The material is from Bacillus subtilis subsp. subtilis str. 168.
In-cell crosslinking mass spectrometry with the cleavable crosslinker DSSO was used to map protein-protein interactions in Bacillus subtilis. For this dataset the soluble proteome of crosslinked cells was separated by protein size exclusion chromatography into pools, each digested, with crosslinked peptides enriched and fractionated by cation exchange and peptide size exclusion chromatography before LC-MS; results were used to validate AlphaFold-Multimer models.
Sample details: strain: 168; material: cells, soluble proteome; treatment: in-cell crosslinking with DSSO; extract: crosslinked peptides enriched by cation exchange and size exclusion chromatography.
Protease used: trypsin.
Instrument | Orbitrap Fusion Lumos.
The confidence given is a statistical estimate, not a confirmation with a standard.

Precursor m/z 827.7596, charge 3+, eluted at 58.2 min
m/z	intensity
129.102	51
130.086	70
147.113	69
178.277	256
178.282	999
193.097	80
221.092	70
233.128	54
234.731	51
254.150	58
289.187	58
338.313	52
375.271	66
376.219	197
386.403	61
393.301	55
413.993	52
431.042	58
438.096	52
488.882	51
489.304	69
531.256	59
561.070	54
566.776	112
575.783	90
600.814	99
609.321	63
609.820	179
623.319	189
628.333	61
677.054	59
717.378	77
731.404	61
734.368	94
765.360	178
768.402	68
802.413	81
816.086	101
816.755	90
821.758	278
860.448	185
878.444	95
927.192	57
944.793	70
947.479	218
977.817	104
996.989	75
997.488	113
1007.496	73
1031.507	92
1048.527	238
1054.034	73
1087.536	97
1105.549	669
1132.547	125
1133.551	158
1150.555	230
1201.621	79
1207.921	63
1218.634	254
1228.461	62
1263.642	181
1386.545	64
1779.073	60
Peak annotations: [(147.11, "y(1)"), (289.19, "y(3)"), (376.22, "y(4)"), (489.30, "y(5)"), (731.40, "y(7)"), (860.45, "y(8)"), (947.48, "y(9)"), (1048.53, "y(10)"), (1105.55, "y(11)"), (1218.63, "y(12)"), (609.82, "y(12)++"), (802.41, "y(16)++"), (765.36, "b(7)"), (878.44, "b(8)"), (1150.56, "b(11)"), (575.78, "b(11)++"), (1263.64, "b(12)"), (717.38, "b(14)++"), (996.99, "b(19)++"), (129.10, "y(1)-H2O"), (130.09, "y(1)-NH3"), (1087.54, "y(11)-H2O"), (600.81, "y(12)-H2O++"), (531.26, "b(5)-CH4SO"), (1031.51, "b(10)-H2O"), (566.78, "b(11)-H2O++"), (623.32, "b(12)-H2O++"), (821.76, "prec-H2O+++"), (997.49, "b(19)++ M+1")]
Suggested sequence: KGDFM(+15.99)GILNGTIIGTSENQLSAAK
Estimated confidence: 99%
Mods: oxidation on M5
Elemental formula: C106H177N29O37S
Error: -0.5 ppm
Intensity explained: 55%
Backbone bonds with an ion: 13 of 23